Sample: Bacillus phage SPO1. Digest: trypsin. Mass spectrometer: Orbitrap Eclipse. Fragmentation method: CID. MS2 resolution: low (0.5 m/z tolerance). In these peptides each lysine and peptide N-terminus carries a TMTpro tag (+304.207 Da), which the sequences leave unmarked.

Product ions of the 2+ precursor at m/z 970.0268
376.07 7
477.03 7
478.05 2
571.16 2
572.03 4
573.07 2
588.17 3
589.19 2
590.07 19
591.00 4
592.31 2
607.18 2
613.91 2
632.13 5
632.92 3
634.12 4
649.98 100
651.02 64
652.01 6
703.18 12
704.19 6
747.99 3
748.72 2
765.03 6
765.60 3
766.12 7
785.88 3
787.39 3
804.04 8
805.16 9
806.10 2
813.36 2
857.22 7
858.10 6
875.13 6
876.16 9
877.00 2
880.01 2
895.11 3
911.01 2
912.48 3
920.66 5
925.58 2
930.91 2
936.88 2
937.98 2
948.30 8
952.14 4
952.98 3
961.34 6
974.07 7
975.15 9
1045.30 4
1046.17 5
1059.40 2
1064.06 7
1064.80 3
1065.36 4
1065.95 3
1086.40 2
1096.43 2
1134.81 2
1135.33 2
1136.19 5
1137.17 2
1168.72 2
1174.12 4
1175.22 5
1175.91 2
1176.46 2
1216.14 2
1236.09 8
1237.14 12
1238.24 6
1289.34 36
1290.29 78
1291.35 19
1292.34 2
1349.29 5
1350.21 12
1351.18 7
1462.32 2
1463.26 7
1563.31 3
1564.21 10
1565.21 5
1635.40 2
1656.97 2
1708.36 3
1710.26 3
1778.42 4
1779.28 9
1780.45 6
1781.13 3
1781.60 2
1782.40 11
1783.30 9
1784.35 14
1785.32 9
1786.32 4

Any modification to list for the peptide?
No, there is none to report.

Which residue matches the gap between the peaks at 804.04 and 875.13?
Difference 71.09, in line with alanine (A) (residue mass 71.04).

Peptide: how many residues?
Length: 16 residues.

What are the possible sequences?
ATILTAVAEDPTGYGR
Assignment confidence: 99%

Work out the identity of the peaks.
y6 649.98
b10 1289.34
b3 590.07
b4 703.18
y8-18 876.16
y9-17 948.30
b5 804.04
b6-18 857.22
b1 376.07
y10 1064.06
b2 477.03
b4 13C 704.19
y7 765.03
b6 875.13
y13 1349.29
y6-18 632.13
y10-18 1046.17
b3 13C 591.00
b8 1045.30
b3-18 572.03
y7-17 747.99
y11 1135.33
y14 1462.32
b3-18 13C 573.07
b2 13C 478.05